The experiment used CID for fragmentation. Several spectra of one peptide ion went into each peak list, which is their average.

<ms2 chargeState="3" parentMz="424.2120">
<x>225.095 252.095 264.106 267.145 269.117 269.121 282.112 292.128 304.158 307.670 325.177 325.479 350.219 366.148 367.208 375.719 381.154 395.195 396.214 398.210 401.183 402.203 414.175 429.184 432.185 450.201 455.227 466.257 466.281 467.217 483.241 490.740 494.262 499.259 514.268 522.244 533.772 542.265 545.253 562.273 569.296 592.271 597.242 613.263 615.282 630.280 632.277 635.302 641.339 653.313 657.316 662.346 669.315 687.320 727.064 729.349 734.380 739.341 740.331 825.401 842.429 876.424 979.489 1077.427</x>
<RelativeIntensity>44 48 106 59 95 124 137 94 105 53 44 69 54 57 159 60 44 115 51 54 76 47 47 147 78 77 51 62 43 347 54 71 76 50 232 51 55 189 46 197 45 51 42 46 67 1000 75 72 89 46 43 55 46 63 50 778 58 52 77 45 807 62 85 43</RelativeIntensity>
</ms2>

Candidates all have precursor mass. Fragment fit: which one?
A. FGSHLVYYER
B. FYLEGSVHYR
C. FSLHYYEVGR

Candidate A. Totals of matched b and y ions: 11 for A, 2 for B and 1 for C.

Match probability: 0.99
Annotated peaks: 225.10: int SH, 264.11: int GSH-H2O, 282.11: int GSH, 292.13: b(3), 304.16: y(2), 350.22: int HLV, 395.20: int GSHL, 401.18: a(4), 429.18: b(4), 467.22: y(3), 514.27: a(5), 542.27: b(5), 562.27: y(9)²⁺, 630.28: y(4), 641.34: b(6), 729.35: y(5), 825.40: y(6)-NH3, 842.43: y(6), 979.49: y(7)